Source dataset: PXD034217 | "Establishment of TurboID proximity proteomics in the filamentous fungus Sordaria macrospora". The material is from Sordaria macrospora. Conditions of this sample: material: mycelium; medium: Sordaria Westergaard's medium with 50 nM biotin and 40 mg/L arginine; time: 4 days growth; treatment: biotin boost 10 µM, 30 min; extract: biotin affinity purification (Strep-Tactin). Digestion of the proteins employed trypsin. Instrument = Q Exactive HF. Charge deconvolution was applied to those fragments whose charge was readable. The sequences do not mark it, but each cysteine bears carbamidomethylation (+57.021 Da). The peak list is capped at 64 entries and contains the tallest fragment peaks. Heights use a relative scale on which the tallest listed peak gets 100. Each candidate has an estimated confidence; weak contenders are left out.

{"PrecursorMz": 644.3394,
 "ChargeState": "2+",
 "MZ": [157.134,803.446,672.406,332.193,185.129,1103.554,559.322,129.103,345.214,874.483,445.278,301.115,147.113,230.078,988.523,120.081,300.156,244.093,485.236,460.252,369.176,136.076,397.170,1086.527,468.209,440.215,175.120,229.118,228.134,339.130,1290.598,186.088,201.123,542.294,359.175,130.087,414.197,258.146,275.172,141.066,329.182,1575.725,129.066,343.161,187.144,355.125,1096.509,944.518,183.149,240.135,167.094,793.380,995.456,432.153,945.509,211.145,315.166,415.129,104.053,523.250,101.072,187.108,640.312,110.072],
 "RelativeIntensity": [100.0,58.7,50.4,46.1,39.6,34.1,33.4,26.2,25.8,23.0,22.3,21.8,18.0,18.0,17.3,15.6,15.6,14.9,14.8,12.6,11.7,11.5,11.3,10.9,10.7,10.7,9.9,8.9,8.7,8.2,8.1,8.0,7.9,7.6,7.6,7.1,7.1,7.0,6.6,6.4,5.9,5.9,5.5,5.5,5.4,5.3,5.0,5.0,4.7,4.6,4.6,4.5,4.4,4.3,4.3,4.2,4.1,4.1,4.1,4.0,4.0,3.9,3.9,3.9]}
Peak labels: 147.113 -> y1, 275.172 -> y2, 332.193 -> y3, 445.278 -> y4, 559.322 -> y5, 672.406 -> y6, 803.446 -> y7, 874.483 -> y8, 988.523 -> y9, 1103.554 -> y10, 185.129 -> b2, 300.156 -> b3, 414.197 -> b4, 485.236 -> b5, 129.103 -> y1-H2O, 130.087 -> y1-NH3, 258.146 -> y2-NH3, 315.166 -> y3-NH3, 542.294 -> y5-NH3, 1086.527 -> y10-NH3, 397.170 -> b4-NH3, 468.209 -> b5-NH3, 157.134 -> a2, 186.088 -> internal NA, 201.123 -> internal LD-CO, 228.134 -> internal LN, 229.118 -> internal LD, 230.078 -> internal DN, 301.115 -> internal DNA, 343.161 -> internal LDN, 359.175 -> internal MLN, 432.153 -> internal DNAM, 101.072 -> Imm-Q, 104.053 -> Imm-M
Candidates:
  ALDNAMLNIGQK (prob. 0.99)
Modifications: none | Calculated monoisotopic mass: 1286.6653 Da | Error: -0.8 ppm | Share of listed intensity explained: 75% | Backbone bonds with an ion: 10 of 11 | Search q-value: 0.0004 | Protein: Alpha-1,4 glucan phosphorylase (SMACR_09126, A0A8S8ZGG3) | Taxon: Sordaria macrospora